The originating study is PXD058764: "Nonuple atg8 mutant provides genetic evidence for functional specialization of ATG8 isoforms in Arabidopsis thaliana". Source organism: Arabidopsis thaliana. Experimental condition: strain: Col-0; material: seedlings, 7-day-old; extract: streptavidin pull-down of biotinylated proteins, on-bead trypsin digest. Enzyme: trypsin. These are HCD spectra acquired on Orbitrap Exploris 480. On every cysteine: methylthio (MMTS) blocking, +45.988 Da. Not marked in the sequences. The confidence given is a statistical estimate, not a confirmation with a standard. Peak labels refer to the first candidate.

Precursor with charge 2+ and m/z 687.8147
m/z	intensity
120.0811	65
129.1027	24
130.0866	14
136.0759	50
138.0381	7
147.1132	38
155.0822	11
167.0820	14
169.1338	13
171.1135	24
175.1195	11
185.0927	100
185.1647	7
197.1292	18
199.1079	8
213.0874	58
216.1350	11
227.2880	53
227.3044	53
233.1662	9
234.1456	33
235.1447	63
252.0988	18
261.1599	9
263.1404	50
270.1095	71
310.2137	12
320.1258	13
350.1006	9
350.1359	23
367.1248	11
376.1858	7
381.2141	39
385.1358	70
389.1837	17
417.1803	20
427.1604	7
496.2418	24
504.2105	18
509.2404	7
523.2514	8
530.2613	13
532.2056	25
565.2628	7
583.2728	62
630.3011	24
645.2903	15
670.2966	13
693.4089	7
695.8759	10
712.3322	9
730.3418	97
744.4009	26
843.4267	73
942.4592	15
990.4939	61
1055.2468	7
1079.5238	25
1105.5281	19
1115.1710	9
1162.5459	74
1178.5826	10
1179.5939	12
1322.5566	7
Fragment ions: 147.1132 [y1 +K] | 234.1456 [y2 +S] | 381.2141 [y3 +F] | 496.2418 [y4 +D] | 583.2728 [y5 +S] | 730.3418 [y6 +F] | 843.4267 [y7 +L] | 990.4939 [y8 +F] | 1105.5281 [y9 +D] | 1162.5459 [y10 +G] | 630.3011 [y11^2 +P] | 213.0874 [b2 +DP] | 270.1095 [b3 +G] | 385.1358 [b4 +D] | 532.2056 [b5 +F] | 645.2903 [b6 +L] | 129.1027 [y1-H2O] | 130.0866 [y1-NH3] | 216.1350 [y2-H2O] | 565.2628 [y5-H2O] | 712.3322 [y6-H2O] | 252.0988 [b3-H2O] | 367.1248 [b4-H2O] | 185.0927 [a2] | 504.2105 [a5] | 155.0822 [PG internal] | 233.1662 [FL-CO internal] | 261.1599 [FL internal] | 320.1258 [GDF internal] | 350.1359 [FSD internal] | 376.1858 [DFL internal] | 417.1803 [PGDF internal] | 530.2613 [PGDFL internal] | 120.0811 [imm. F]
Peptide matches:
1. DPGDFLFSDFSK, probability 99%
Molecular formula: C64H87N13O21
Backbone bonds with an ion: 11 of 11
Measured neutral mass: 1373.615 Da